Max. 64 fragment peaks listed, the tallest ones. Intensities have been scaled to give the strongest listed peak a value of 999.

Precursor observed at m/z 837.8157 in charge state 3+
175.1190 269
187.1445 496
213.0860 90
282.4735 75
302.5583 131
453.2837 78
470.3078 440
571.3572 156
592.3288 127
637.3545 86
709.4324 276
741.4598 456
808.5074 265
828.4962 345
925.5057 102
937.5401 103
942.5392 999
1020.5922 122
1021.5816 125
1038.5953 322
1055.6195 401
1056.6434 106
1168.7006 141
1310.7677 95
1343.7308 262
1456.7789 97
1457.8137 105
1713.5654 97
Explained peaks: y1 +R at 175.12; y4 +PVV at 470.31; y5 +T at 571.36; y7 +GI at 741.46; y8 +S at 828.50; y9 +N at 942.54; y10 +L at 1055.62; y11 +L at 1168.70; y13 +AA at 1310.77; b7 at 709.43; b8 +V at 808.51; b9 +E at 937.54; b10 +T at 1038.60; b13 +YAA at 1343.73; b20^2 at 1021.58; y4-NH3 at 453.28; y9-NH3 at 925.51; b10-H2O at 1020.59; b11-H2O^2 at 592.33
Plausible peptides:
1. TGVRPVVVETYAALLNSGITPVVR [99%]
Modified residues: none | Calculated monoisotopic mass: 2510.4221 Da | Precursor error: +1.3 ppm | Explained intensity: 80% | Cleavages seen: 13 of 23 | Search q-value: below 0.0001 | Protein match: Histidine ammonia-lyase (hutH, A0AAJ6ANP9) | Measured neutral mass: 2510.425 Da | Order not fixed by the main ion series: T1-V7, G18-I19, P21-V23

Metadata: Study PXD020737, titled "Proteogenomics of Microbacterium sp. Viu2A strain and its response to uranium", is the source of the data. The sample comes from Microbacterium sp. Experimental condition: strain: Viu2A. Digested with trypsin. Measured on Q Exactive HF.